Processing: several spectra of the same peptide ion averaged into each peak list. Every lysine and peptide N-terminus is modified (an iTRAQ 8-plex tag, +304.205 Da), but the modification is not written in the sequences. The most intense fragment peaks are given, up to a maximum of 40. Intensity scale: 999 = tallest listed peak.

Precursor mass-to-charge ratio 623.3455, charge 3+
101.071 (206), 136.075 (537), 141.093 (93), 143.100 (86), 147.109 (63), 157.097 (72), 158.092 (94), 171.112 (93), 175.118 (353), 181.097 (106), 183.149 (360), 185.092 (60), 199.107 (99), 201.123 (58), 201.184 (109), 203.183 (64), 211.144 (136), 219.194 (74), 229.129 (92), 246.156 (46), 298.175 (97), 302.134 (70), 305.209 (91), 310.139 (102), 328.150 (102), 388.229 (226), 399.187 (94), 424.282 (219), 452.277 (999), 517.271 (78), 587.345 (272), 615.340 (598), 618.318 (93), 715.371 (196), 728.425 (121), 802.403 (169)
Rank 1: FYIQPLSPTEAAAR [99%]
PTMs: only the fixed ones; Formula: C79[13C]7H134N21[15N]O24; Calculated monoisotopic mass: 1867.0147 Da; Matched intensity: 92%; Backbone bonds with an ion: 10 of 13; Source protein: Oxygen-evolving enhancer protein 3-2, chloroplastic (PSBQ2, Q41932); Protein positions: 119-132; Residues the ladder does not order: Q4-L6
Peak annotations: Imm-Q (101.071), Imm-Y (136.075), internal-SP-CO (157.097), y1-NH3 (158.092), internal-PT-CO (171.112), y1 (175.118), internal-PT-H2O (181.097), internal-PL-CO (183.149), internal-SP (185.092), internal-PT (199.107), internal-LS (201.123), internal-PL (211.144), y2-NH3 (229.129), y2 (246.156), internal-PLS (298.175), internal-TEA (302.134), cleaved tag (305.209), internal-PTE-H2O (310.139), internal-PTE (328.150), y4 (388.229), internal-PTEA (399.187), a1 (424.282), b1 (452.277), y5 (517.271), a2 (587.345), b2 (615.340), y6 (618.318), y7 (715.371), b3 (728.425), y8 (802.403)

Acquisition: The sample comes from Arabidopsis thaliana. Fragmentation mode: HCD.